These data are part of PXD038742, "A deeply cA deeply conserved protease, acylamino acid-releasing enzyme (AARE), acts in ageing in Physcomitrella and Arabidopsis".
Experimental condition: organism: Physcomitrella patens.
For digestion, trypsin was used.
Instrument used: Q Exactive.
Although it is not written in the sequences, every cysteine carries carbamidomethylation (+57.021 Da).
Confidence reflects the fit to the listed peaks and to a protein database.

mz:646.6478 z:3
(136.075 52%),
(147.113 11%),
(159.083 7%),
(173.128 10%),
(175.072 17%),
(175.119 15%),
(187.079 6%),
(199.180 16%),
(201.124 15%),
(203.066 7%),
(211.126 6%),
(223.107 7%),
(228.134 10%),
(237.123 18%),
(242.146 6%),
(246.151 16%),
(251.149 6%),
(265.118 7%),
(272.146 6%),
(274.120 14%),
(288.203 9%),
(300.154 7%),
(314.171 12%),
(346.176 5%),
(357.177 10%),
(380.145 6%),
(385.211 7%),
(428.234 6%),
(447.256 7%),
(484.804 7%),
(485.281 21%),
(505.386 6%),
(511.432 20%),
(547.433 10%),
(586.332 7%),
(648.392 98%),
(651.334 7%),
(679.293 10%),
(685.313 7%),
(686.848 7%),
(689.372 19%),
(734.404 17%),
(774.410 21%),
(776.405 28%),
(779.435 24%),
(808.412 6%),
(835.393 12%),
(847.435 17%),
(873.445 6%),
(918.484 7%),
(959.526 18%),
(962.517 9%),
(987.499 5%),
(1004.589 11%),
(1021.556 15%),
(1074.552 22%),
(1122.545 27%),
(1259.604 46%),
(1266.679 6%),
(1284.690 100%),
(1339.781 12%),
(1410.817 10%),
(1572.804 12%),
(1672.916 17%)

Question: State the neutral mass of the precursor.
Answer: 1936.922 Da [(m/z − 1.00728) × 3].

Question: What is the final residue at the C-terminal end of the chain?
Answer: K, lysine.

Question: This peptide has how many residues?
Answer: It contains 17 residues.

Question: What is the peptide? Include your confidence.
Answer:
* DSYTVIHCDLSSLNSVK (0.99)

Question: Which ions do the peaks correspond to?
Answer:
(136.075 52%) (imm Y),
(147.113 11%) (y1),
(159.083 7%) (unknown),
(173.128 10%) (unknown),
(175.072 17%) (a2),
(175.119 15%) (unknown),
(187.079 6%) (unknown),
(199.180 16%) (unknown),
(201.124 15%) (unknown),
(203.066 7%) (b2),
(211.126 6%) (unknown),
(223.107 7%) (unknown),
(228.134 10%) (unknown),
(237.123 18%) (unknown),
(242.146 6%) (unknown),
(246.151 16%) (unknown),
(251.149 6%) (unknown),
(265.118 7%) (unknown),
(272.146 6%) (unknown),
(274.120 14%) (unknown),
(288.203 9%) (unknown),
(300.154 7%) (unknown),
(314.171 12%) (unknown),
(346.176 5%) (unknown),
(357.177 10%) (unknown),
(380.145 6%) (unknown),
(385.211 7%) (unknown),
(428.234 6%) (unknown),
(447.256 7%) (y4),
(484.804 7%) (unknown),
(485.281 21%) (unknown),
(505.386 6%) (unknown),
(511.432 20%) (unknown),
(547.433 10%) (unknown),
(586.332 7%) (unknown),
(648.392 98%) (unknown),
(651.334 7%) (unknown),
(679.293 10%) (unknown),
(685.313 7%) (unknown),
(686.848 7%) (y12(2+)),
(689.372 19%) (unknown),
(734.404 17%) (y7),
(774.410 21%) (unknown),
(776.405 28%) (unknown),
(779.435 24%) (unknown),
(808.412 6%) (unknown),
(835.393 12%) (unknown),
(847.435 17%) (unknown),
(873.445 6%) (unknown),
(918.484 7%) (unknown),
(959.526 18%) (unknown),
(962.517 9%) (y9),
(987.499 5%) (unknown),
(1004.589 11%) (unknown),
(1021.556 15%) (unknown),
(1074.552 22%) (unknown),
(1122.545 27%) (y10),
(1259.604 46%) (y11),
(1266.679 6%) (unknown),
(1284.690 100%) (unknown),
(1339.781 12%) (unknown),
(1410.817 10%) (unknown),
(1572.804 12%) (y14),
(1672.916 17%) (unknown)

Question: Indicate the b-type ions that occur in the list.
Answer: b2.

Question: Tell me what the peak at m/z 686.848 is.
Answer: At m/z 686.848 the ion is y12(2+), which denotes the last 12 residues (IHCDLSSLNSVK), charge 2+.

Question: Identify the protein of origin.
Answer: NADPH-protochlorophyllide oxidoreductase (LOC112289846, A0A7I4ACN7, Physcomitrium patens), residues 151 to 167; it is shared, with other genes numbering 1.